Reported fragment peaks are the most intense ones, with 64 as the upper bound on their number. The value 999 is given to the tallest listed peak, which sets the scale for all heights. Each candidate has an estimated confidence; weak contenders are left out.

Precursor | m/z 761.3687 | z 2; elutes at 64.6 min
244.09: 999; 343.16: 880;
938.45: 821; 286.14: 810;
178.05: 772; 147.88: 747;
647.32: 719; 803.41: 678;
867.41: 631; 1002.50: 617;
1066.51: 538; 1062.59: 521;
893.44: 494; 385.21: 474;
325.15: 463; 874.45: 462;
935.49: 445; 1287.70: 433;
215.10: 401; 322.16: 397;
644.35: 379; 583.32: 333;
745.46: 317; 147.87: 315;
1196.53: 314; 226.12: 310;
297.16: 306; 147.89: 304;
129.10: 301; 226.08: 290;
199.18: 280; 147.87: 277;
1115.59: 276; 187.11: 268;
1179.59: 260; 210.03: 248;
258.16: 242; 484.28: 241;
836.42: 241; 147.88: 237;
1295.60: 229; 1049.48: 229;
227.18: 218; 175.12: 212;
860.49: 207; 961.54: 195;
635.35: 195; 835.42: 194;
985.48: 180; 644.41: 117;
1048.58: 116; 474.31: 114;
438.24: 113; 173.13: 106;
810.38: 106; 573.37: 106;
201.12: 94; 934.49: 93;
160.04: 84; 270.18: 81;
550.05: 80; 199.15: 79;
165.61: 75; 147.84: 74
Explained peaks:
175.12 y1
322.16 y2
647.32 y5
810.38 y6
867.41 y7
938.45 y8
1066.51 y9
1179.59 y10
244.09 b2
343.16 b3
258.16 y2-CH4SO
583.32 y5-CH4SO
803.41 y7-CH4SO
874.45 y8-CH4SO
1002.50 y9-CH4SO
1049.48 y9-NH3
1115.59 y10-CH4SO
226.08 b2-H2O
325.15 b3-H2O
438.24 b4-H2O
Candidates:
* ENVIQAGYPLDM[Oxidation]R (0.99)
Calculated mass: 1520.7293 Da; Neutral mass: 1520.723 Da
Probable co-eluting peptide: DVAVVVEDPAPQTTDTAVTVVR (3+), giving b2 215.10, b3 286.14, b4 385.21, y4 474.31, b5 484.28, y5 573.37, y6 644.41, y7 745.46, y8 860.49, y9 961.54, y10 1062.59, y12 1287.70

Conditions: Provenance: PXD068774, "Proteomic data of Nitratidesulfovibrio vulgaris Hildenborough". Source organism: Nitratidesulfovibrio vulgaris str. Hildenborough. The sample: strain: Hildenborough DSM 644; material: whole cell pellet; treatment: no sulfamethoxazole; dose: 0 µM; medium: hydrogen, acetate, sulfate; time: day 31, late stationary phase; extract: tryptic digest of crude extract. The proteins underwent trypsin digestion. Mass spectrometer Orbitrap Fusion, fragmentation HCD.